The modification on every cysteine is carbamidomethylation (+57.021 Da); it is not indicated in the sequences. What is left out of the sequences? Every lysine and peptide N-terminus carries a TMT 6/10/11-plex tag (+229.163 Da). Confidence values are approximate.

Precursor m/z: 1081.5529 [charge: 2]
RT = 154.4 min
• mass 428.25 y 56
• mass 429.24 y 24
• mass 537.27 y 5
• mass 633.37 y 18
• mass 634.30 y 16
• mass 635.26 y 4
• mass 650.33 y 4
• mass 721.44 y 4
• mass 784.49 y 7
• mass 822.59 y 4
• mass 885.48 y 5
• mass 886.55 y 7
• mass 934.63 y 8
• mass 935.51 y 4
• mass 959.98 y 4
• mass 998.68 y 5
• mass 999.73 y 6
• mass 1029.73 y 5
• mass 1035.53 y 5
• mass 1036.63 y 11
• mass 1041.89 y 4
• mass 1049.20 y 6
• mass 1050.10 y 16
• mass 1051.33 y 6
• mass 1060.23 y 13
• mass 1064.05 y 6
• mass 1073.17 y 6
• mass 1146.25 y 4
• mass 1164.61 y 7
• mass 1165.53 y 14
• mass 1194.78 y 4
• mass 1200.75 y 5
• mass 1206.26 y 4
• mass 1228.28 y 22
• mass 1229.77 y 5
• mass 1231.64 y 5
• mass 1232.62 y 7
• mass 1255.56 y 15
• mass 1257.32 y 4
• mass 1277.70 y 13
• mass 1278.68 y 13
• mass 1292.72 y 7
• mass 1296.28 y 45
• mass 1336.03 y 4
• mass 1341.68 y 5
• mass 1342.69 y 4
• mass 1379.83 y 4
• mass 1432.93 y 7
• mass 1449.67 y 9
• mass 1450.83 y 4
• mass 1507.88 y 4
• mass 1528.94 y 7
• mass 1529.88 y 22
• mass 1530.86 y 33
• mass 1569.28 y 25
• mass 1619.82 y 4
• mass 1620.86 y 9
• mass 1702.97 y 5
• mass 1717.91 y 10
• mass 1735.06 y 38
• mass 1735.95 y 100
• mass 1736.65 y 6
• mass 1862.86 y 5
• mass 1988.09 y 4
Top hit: ACGDSTLTQ[Deamidated]ITAGLDPVGR, 0.95
Formula: C87[13C]4H153N24[15N]O33S; Monoisotopic mass: 2161.0888 Da; Cleavages seen: 11 of 18; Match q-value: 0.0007; Measured neutral mass: 2161.091 Da; Residues whose order the peaks leave open: A1-D4, S5-T6, G13-L14, P16-G18
Peak assignments: y4 = 428.25 | b15 = 1735.06 | y15 = 1529.88 | b4 = 633.37 | b10 = 1277.70 | b10 isotope = 1278.68 | b15-NH3 = 1717.91 | b12 = 1449.67 | b7 = 934.63 | b12-NH3 = 1432.93 | y8 = 784.49 | b9 = 1164.61 | y10 = 998.68 | y9 = 885.48 | b8 = 1035.53 | y13 = 1341.68 | b12 isotope = 1450.83 | b7 isotope = 935.51 | y13 isotope = 1342.69 | b14 = 1619.82 | b18 = 1988.09

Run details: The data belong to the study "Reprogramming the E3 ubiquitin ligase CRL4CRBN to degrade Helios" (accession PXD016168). Sample: Homo sapiens. Experimental condition: run type: fraction series; strain: Jurkat; material: cells; health: T-cell acute lymphoblastic leukemia cell line; time: 4 hours; tmt channels: vehicle (DMSO) x3, ALV1 1 µM, ALV2 1 µM; fraction: 10. Digestion: trypsin. Fragmentation was carried out by CID, with Orbitrap Fusion Lumos as the instrument. The fragment scans are low resolution (about ±0.5 m/z).